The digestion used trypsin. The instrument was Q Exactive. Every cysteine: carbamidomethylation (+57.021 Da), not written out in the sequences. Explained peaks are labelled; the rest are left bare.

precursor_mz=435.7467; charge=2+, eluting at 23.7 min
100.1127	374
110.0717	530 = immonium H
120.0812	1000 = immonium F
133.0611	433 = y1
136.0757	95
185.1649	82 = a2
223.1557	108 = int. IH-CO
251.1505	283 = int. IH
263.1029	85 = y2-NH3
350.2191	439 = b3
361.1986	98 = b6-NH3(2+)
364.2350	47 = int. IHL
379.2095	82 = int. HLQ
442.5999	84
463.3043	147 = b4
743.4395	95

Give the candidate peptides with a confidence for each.
VIHLQFN
Chance of being right: 0.95